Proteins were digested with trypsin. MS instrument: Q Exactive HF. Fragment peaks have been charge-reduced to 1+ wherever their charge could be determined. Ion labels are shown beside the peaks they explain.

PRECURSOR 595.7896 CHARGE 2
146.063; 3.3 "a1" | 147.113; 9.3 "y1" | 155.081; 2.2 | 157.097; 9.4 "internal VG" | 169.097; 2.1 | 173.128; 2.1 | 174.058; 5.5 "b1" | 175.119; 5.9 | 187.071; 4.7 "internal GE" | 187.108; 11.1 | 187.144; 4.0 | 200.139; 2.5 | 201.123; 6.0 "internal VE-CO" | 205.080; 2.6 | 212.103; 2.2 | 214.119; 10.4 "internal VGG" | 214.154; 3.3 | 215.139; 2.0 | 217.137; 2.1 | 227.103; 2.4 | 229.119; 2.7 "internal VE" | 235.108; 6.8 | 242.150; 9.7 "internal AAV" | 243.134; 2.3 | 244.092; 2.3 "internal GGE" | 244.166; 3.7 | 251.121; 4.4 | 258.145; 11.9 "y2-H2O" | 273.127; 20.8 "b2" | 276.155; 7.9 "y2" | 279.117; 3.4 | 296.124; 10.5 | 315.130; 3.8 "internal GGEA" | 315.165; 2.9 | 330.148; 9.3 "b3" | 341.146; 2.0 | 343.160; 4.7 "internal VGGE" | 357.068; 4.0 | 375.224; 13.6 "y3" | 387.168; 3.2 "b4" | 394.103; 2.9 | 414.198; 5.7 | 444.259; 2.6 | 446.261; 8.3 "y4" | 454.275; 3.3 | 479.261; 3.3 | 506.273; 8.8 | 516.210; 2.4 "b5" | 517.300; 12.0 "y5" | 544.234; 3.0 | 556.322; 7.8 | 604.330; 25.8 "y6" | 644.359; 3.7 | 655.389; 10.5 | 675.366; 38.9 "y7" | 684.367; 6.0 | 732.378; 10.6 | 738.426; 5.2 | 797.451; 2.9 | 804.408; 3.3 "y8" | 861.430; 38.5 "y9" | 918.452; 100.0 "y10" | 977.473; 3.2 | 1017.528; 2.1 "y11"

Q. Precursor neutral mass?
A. Applying (m/z − 1.00728) × 2 yields 1189.565 Da.

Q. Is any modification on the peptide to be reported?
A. Yes. Reportable: acetylation on the N-terminus.

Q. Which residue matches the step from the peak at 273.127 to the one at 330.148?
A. The gap is 57.021, which matches glycine (G), residue mass 57.021.

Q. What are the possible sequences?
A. (ac)-MVGGEASAAVEK
Match confidence: near certain, 99%

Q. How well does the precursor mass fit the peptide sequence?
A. theoretical_mz=595.7897; error=-0.2 ppm.